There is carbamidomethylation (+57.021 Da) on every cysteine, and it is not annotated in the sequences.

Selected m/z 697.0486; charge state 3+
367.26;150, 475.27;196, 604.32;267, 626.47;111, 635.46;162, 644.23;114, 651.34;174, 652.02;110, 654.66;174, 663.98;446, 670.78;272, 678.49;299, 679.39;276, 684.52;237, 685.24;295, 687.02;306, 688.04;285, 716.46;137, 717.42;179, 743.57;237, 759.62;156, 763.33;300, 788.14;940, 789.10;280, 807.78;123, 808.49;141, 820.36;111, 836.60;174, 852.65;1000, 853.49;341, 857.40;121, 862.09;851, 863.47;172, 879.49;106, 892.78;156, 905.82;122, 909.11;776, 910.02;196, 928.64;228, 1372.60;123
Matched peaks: 367.26 = b4 | 475.27 = y5 | 604.32 = y6 | 626.47 = y13-H2O++ | 635.46 = y13++ | 651.34 = b13++ | 663.98 = y14++ | 687.02 = b14++ | 717.42 = y7 | 743.57 = b15++ | 763.33 = b7 | 807.78 = b16++ | 820.36 = b8 | 836.60 = b17++ | 862.09 = y17++ | 928.64 = b19++ | 1372.60 = b14
Assignment: VGPLPWLGPPTDAAIEGLASK (90%)
Formula: C97H153N23O28; Precursor mass error: -0.8 ppm; Bonds covered: 9 of 20

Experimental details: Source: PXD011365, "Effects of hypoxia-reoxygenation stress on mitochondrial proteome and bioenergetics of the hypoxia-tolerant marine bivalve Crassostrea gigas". Sample species: Magallana gigas. The sample: material: gill mitochondria; extract: phosphoprotein-enriched mitochondrial proteins. The proteins had been digested by trypsin. Fragment tolerance: 0.5 m/z.